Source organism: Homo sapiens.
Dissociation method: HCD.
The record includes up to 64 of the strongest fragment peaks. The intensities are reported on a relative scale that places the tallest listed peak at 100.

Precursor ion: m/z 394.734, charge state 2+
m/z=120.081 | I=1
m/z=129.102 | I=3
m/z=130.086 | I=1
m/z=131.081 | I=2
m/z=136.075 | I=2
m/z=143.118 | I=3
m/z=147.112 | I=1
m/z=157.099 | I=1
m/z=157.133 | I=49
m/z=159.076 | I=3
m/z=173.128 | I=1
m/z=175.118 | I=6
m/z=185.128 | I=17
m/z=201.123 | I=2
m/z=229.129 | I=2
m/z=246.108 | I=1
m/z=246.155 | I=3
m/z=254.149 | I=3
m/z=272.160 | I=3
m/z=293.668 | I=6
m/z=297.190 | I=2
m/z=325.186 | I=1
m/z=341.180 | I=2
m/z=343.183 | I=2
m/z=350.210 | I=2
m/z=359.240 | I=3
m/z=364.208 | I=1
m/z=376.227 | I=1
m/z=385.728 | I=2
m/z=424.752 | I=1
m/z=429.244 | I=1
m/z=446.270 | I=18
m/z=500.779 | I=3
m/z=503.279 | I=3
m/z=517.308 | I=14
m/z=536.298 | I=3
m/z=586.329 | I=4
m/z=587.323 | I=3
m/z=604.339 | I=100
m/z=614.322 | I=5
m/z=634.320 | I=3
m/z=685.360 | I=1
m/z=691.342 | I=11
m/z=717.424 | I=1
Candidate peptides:
1) ALSASLAR, near certain
PTMs: none | Chemical formula: C33H61N11O11 | Cleavages seen: 7 of 7 | Taxon: Homo sapiens
Marked peaks: 604.339: y6+; 157.133: a2+; 446.270: y4+; 185.128: b2+; 517.308: y5+; 293.668: y6-H2O++; 175.118: y1+; 586.329: y6-H2O+; 254.149: b3-H2O+; 359.240: y3+; 272.160: b3+; 159.076: SA internal; 246.155: y2+; 131.081: SA-CO internal; 350.210: y7-H2O++; 201.123: LS internal; 385.728: precursor-H2O++; 229.129: y2-NH3+; 717.424: y7+; 325.186: b4-H2O+; 246.108: SAS internal; 173.128: LS-CO internal; 429.244: y4-NH3+